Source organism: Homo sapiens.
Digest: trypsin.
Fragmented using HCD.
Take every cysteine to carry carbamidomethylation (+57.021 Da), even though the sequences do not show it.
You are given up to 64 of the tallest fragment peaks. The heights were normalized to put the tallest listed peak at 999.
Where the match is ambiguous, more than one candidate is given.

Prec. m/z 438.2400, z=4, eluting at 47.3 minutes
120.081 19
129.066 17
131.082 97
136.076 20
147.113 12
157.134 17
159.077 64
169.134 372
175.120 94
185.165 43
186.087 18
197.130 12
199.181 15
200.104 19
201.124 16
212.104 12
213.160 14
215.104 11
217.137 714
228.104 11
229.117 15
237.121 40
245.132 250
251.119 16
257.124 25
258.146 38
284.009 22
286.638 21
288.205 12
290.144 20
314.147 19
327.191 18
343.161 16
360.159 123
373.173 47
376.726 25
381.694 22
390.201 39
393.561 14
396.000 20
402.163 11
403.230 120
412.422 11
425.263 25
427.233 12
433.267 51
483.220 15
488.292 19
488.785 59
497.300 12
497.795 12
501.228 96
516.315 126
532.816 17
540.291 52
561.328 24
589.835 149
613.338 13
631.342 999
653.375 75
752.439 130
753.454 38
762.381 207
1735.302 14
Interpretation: SAVDQAGGAQIVIDHLR
Probability correct: 90%
Share of listed intensity explained: 26% | Bonds covered: 15 of 16 | Protein match: Rap1 GTPase-GDP dissociation stimulator 1 (RAP1GDS1, P52306) | Residues: 125-141 | Species: Homo sapiens | Order not shown by the fragments: S1-A2
Peaks accounted for:
175.120 → y1
288.205 → y2
425.263 → y3
540.291 → y4
653.375 → y5
327.191 → y5++
752.439 → y6
376.726 → y6++
433.267 → y7++
497.300 → y8++
532.816 → y9++
561.328 → y10++
589.835 → y11++
393.561 → y11+++
159.077 → b2
258.146 → b3
373.173 → b4
501.228 → b5
488.292 → y8-H2O++
488.785 → y8-NH3++
483.220 → b5-H2O
131.082 → a2
186.087 → internal-AGG
257.124 → internal-QAG
314.147 → internal-QAGG
343.161 → internal-VDQ